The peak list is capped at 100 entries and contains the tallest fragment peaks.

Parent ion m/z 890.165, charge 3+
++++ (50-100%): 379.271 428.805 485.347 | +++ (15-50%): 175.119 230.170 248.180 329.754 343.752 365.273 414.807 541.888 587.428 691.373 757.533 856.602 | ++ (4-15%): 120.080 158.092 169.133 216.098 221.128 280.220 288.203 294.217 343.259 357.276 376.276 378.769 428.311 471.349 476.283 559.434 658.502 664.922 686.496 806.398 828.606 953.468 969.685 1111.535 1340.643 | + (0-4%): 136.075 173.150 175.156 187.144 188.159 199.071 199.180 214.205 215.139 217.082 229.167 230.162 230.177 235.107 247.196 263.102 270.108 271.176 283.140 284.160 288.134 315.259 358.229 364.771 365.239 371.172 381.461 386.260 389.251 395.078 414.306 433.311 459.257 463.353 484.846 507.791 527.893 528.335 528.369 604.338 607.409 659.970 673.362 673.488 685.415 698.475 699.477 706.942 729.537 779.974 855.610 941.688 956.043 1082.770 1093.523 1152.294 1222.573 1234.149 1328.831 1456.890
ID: [TMT6plex]-K[TMT6plex]VAVLLMDTQGTFDSQSTLR - 99%
Mods: a TMT 6/10/11-plex tag on the N-terminus and a TMT 6/10/11-plex tag on K1
Theoretical neutral mass: 2667.4671 Da
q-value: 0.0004
Measured neutral mass: 2667.473 Da
Annotated peaks: 120.080 = imm. F | 158.092 = y1-NH3 | 175.119 = y1 | 187.144 = internal TL-CO | 199.071 = internal DT-H2O | 215.139 = internal TL | 216.098 = internal SQ | 217.082 = internal DT | 230.170 = intact tag | 235.107 = internal FD-CO | 263.102 = internal FD | 271.176 = y2-NH3 | 288.203 = y2 | 294.217 = b1++ | 343.752 = b2++ | 379.271 = b3++ | 389.251 = y3 | 428.805 = b4++ | 459.257 = y4-NH3 | 476.283 = y4 | 485.347 = b5++ | 541.888 = b6++ | 559.434 = a1 | 587.428 = b1 | 604.338 = y5 | 607.409 = b7++ | 658.502 = a2 | 664.922 = b8++ | 673.362 = y6-H2O | 686.496 = b2 | 691.373 = y6 | 729.537 = a3 | 757.533 = b3 | 806.398 = y7 | 828.606 = a4 | 856.602 = b4 | 941.688 = a5 | 953.468 = y8 | 969.685 = b5 | 1082.770 = b6 | 1093.523 = y10-H2O | 1111.535 = y10 | 1222.573 = y11-NH3 | 1328.831 = b8 | 1340.643 = y12

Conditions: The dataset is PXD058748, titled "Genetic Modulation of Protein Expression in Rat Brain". The origin of the sample is Rattus norvegicus. Experimental condition: material: whole brain. The proteins underwent trypsin digestion. Peptides were fragmented with HCD and the spectra were recorded on Orbitrap Fusion.